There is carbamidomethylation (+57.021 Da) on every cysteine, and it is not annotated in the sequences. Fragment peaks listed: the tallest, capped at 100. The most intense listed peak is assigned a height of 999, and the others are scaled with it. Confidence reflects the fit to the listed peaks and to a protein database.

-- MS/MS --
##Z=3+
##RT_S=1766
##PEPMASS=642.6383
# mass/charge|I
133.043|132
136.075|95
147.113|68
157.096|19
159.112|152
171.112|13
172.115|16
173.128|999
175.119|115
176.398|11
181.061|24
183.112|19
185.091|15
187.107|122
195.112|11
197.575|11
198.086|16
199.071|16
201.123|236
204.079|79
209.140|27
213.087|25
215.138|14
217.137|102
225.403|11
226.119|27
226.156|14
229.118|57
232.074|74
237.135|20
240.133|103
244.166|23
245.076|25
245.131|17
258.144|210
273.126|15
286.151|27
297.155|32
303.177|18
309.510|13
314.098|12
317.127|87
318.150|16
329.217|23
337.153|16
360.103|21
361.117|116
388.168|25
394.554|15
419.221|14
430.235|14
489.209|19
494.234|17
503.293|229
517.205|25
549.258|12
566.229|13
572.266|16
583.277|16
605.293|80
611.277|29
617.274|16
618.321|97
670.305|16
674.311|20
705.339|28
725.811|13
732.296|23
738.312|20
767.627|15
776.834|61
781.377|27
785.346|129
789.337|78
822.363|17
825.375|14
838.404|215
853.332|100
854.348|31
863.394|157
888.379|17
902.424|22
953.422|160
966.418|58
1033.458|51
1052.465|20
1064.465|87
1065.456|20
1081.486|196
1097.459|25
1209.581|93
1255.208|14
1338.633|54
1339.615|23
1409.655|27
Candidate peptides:
1) SIGVCAEKQDGYDSLQR | 99%
Modifications: only the fixed ones
Precursor mass error: -0.9 ppm
Explained intensity: 69%
Bond coverage: 14 of 16
Protein match: Cytokine receptor-like factor 3 (CRLF3, Q8IUI8)
Organism: Homo sapiens
Stretches of unproven order: S1-I2, S14-L15
Fragment assignments:
| m/z | ion |
|---|---|
| 175.119 | y(1) |
| 303.177 | y(2) |
| 503.293 | y(4) |
| 618.321 | y(5) |
| 781.377 | y(6) |
| 838.404 | y(7) |
| 953.422 | y(8) |
| 1081.486 | y(9) |
| 1209.581 | y(10) |
| 605.293 | y(10)^2 |
| 1338.633 | y(11) |
| 1409.655 | y(12) |
| 705.339 | y(12)^2 |
| 785.346 | y(13)^2 |
| 863.394 | y(15)^2 |
| 201.123 | b(2) |
| 258.144 | b(3) |
| 286.151 | y(2)-17 |
| 1064.465 | y(9)-17 |
| 776.834 | y(13)-17^2 |
| 183.112 | b(2)-18 |
| 240.133 | b(3)-18 |
| 173.128 | a(2) |
| 157.096 | int. GV |
| 171.112 | int. IG |
| 204.079 | int. CA-28 |
| 232.074 | int. CA |
| 317.127 | int. GVC |
| 361.117 | int. CAE |
| 489.209 | int. CAEK |
| 133.043 | imm. C(cam) |
| 136.075 | imm. Y |

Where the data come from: The sample derives from Homo sapiens. Recorded for this sample: clinical group: rheumatoid arthritis; material: CD8+ T cells; treatment: tocilizumab; time: 4 months; method: LC-MS/MS Q Exactive. Fragmentation mode: HCD.